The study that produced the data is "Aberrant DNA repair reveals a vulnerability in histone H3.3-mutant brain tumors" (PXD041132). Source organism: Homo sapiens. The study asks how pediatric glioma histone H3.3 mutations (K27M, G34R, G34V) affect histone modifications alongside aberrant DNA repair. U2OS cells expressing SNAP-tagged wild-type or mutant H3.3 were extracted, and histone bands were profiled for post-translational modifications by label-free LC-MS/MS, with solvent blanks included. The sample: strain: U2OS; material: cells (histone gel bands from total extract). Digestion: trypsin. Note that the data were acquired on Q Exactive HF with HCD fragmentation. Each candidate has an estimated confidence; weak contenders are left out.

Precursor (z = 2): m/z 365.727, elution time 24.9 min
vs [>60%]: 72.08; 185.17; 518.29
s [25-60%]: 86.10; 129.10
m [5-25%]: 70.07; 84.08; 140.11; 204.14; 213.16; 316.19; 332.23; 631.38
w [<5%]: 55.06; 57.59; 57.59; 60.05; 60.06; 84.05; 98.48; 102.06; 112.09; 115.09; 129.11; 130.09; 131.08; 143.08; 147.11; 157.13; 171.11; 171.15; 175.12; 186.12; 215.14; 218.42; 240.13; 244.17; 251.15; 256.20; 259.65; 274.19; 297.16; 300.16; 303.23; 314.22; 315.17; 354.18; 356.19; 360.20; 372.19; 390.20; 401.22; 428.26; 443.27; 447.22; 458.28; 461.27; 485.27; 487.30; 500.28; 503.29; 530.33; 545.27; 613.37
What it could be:
* VLGEKGK - confident, 99%
Mods: none
Bonds covered: 6 of 6
Source protein: Pyruvate kinase PKM (PKM, P14618)
Stretches of unproven order: none
Fragment annotation: {"immonium V": 72.08, "a2": 185.17, "y5": 518.29, "immonium L/I": 86.10, "y1-H2O": 129.10, "y6": 631.38, "immonium K-NH3": 84.08, "y6++": 316.19, "b2": 213.16, "y3": 332.23, "y2": 204.14, "GEKG internal": 372.19, "y1": 147.11, "y5-H2O": 500.28, "GEK internal": 315.17, "y3-H2O": 314.22, "y1-NH3": 130.09, "GEK-H2O internal": 297.16, "y4": 461.27, "LGE internal": 300.16, "y6-H2O": 613.37, "y2-H2O": 186.12, "immonium E-H2O": 84.05, "y5++": 259.65, "LG internal": 171.11, "immonium E": 102.06, "y4-H2O": 443.27}